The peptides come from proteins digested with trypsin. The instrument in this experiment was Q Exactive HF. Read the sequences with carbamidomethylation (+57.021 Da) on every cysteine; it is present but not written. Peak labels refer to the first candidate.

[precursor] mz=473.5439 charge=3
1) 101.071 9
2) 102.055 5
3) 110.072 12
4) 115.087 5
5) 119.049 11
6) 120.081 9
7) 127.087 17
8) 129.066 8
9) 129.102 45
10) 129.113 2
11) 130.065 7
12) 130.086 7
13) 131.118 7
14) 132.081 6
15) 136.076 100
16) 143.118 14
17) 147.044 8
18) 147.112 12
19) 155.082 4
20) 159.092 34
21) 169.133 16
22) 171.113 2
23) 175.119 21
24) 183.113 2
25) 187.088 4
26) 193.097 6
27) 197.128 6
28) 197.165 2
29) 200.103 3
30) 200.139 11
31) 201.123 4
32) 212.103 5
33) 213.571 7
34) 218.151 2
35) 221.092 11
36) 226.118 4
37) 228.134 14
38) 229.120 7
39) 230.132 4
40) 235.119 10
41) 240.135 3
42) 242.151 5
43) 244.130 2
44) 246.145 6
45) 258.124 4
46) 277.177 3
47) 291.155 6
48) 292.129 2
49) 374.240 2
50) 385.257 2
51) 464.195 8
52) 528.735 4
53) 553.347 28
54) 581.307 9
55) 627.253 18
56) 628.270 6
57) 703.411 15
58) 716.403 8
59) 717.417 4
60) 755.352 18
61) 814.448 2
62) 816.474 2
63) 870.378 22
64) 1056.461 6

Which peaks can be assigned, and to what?
175.119 -> y1 +R | 464.195 -> y3 +CE | 627.253 -> y4 +Y | 755.352 -> y5 +K | 870.378 -> y6 +D | 1056.461 -> y7 +W | 528.735 -> y7^2+ | 628.270 -> y10^2+ +GAA | 221.092 -> b2 +YG | 292.129 -> b3 +A | 193.097 -> a2 | 200.103 -> int GAA | 102.055 -> imm E | 129.113 -> imm R | 136.076 -> imm Y | 159.092 -> imm W

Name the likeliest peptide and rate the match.
YGAAWDKYCER
How sure: secure
Other possibilities: n/a

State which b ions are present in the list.
b2 and b3.

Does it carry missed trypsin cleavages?
The sequence shows 1: after K7.